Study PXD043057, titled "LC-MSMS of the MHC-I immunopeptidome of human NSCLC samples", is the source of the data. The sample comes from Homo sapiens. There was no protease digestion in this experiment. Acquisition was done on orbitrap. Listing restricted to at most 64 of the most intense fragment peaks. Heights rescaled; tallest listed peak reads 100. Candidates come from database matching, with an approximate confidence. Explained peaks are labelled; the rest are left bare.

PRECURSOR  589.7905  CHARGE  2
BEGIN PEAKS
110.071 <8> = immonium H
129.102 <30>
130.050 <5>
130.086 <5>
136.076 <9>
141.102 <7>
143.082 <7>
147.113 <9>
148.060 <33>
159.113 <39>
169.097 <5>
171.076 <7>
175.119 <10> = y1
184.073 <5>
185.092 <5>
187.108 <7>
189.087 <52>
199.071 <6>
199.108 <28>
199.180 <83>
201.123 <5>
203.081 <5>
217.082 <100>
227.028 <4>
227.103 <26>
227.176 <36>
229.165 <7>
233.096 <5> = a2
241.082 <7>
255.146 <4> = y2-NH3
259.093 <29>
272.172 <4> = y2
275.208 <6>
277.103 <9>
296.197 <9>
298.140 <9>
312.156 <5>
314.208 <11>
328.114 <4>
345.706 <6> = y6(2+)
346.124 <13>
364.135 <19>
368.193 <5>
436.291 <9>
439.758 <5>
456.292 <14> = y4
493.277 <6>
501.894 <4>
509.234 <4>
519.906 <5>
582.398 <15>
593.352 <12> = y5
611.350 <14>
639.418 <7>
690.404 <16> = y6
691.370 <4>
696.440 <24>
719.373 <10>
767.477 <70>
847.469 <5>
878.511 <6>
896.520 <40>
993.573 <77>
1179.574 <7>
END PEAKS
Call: EMNNPHAIPR - 0.90
Molecular formula: C49H79N17O15S | Precursor mass error: +0.2 ppm | Intensity explained: 8% | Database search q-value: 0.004 | Protein: Protein numb homolog (NUMB, P49757) | Taxon: Homo sapiens | Neutral mass: 1177.566 Da